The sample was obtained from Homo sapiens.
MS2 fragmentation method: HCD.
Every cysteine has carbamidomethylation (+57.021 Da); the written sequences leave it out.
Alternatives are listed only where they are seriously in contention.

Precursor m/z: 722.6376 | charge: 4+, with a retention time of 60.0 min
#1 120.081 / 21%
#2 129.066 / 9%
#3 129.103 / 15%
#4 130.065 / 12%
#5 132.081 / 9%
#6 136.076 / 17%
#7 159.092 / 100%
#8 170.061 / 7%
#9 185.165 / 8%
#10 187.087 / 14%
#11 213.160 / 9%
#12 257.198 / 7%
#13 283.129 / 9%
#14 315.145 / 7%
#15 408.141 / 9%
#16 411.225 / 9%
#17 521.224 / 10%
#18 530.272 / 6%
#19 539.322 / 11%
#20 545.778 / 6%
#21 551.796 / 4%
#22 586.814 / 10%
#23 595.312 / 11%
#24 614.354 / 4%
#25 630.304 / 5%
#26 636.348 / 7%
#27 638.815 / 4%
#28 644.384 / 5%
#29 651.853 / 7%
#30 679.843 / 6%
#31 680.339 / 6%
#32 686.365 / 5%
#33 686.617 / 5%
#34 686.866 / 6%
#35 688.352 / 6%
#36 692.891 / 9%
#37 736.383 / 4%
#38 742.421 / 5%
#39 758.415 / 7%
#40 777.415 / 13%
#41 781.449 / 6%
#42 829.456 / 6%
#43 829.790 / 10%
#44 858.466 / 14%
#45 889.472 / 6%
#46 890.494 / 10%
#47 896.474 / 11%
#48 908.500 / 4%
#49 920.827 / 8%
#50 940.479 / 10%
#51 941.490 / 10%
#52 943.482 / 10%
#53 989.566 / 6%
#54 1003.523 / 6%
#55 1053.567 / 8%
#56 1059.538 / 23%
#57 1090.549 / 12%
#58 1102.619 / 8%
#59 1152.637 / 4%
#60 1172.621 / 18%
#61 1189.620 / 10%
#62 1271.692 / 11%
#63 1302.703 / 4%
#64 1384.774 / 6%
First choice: GAWSNVLRGMGGAFVLVLYDEIKKYT
Certainty: 0.99
Runners-up: none
Elemental formula: C134H207N33O36S
Theoretical neutral mass: 2886.5102 Da
Precursor mass error: +3.8 ppm
Protein: ADP/ATP translocase 2 (SLC25A5, P05141)
Observed mass: 2886.521 Da
Stretches of unproven order: G1-A2, N5-V6, L7-G9, G11-F14, E21-I22, Y25-T26
Peak identities: {"Imm-F": 120.08, "b(2)": 129.07, "Imm-Y": 136.08, "Imm-W": 159.09, "internal VL-28": 185.17, "internal VL": 213.16, "internal KK": 257.20, "y(2)": 283.13, "b(3)": 315.15, "internal YDE": 408.14, "y(3)": 411.23, "internal LYDE": 521.22, "y(8)^2": 530.27, "y(4)": 539.32, "y(9)^2": 586.81, "y(10)^2": 636.35, "y(11)^2": 692.89, "y(12)^2": 742.42, "y(20)^3": 758.42, "y(6)": 781.45, "y(22)^3": 829.46, "y(22)^3 isotope": 829.79, "y(7)": 896.47, "y(16)^2": 908.50, "b(9)": 941.49, "y(8)": 1059.54, "y(9)": 1172.62, "y(10)": 1271.69, "y(11)": 1384.77}